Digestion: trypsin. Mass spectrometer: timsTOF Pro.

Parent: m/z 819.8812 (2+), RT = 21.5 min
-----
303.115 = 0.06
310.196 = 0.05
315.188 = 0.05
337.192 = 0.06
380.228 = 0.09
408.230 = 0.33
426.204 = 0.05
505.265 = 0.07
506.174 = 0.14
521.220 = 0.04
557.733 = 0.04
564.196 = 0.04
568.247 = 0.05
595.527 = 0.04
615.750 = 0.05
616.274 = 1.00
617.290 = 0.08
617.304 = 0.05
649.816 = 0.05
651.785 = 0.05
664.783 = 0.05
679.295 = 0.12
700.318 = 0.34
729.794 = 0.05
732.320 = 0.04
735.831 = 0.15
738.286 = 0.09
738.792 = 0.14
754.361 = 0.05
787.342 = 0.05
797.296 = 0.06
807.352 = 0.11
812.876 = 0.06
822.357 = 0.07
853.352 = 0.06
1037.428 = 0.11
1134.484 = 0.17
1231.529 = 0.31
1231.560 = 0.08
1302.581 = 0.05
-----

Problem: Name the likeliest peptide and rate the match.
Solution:
- APAPAPPPSGSTSC[Propionamide]GDR (99%)

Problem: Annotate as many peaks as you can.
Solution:
* 616.274 = y(12)++
* 700.318 = y(14)++
* 408.230 = b(5)
* 1231.529 = y(12)
* 1134.484 = y(11)
* 735.831 = y(15)++
* 1037.428 = y(10)
* 380.228 = a(5)
* 337.192 = b(4)
* 853.352 = y(8)
* 651.785 = y(13)++
* 1302.581 = y(13)
* 521.220 = y(4)

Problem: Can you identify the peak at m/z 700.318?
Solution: The annotation at m/z 700.318 is y(14)++, which stands for the last 14 residues (PAPPPSGSTSCGDR), charge 2+.

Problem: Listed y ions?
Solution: y4, y8, y10, y11, y12, y13, y14 and y15.